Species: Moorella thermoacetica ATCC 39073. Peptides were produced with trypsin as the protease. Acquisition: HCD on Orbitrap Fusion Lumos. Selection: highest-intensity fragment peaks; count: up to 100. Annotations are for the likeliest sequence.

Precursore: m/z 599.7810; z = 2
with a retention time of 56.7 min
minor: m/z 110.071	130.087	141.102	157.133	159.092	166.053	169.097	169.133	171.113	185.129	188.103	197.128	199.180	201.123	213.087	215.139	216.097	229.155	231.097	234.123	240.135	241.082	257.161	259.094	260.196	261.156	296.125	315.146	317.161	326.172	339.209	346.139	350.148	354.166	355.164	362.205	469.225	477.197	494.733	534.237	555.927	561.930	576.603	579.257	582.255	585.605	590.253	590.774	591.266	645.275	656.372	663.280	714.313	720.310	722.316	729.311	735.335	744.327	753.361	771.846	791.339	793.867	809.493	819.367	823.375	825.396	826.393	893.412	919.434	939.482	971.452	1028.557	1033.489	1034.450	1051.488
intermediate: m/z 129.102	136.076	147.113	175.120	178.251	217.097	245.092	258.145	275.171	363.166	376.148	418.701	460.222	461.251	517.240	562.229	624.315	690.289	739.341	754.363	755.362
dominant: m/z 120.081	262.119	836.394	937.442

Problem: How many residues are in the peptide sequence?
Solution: A total of 9 residues.

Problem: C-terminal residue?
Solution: That is lysine (K).

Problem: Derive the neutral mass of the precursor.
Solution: First m/z − 1.00728, then × 2: 1197.547 Da.

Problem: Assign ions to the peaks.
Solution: 147.113: y1 +K | 275.171: y2 +Q | 461.251: y3 +W | 624.315: y4 +Y | 739.341: y5 +D | 836.394: y6 +P | 418.701: y6^2 | 937.442: y7 +T | 469.225: y7^2 | 1051.488: y8 +N | 262.119: b2 +FN | 363.166: b3 +T | 460.222: b4 +P | 129.102: y1-18 | 130.087: y1-17 | 257.161: y2-18 | 258.145: y2-17 | 722.316: y5-17 | 819.367: y6-17 | 919.434: y7-18 | 517.240: y8-18^2 | 245.092: b2-17 | 346.139: b3-17 | 234.123: a2 | 590.774: parent-18^2 | 591.266: parent-17^2 | 188.103: int. NT-28 | 213.087: int. PD | 216.097: int. NT | 315.146: int. WQ | 350.148: int. YW | 376.148: int. PDY | 477.197: int. TPDY | 562.229: int. PDYW | 690.289: int. PDYWQ | 120.081: immonium F | 136.076: immonium Y | 159.092: immonium W

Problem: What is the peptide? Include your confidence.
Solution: FNTPDYWQK, probability 0.99

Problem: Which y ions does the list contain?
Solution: y1, y2, y3, y4, y5, y6, y7 and y8.

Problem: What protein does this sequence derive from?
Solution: CRISPR-associated helicase, Cas3 family (Moth_1729, Q2RHQ9), residues 269 to 277 (not unique: other genes encoding it, 2).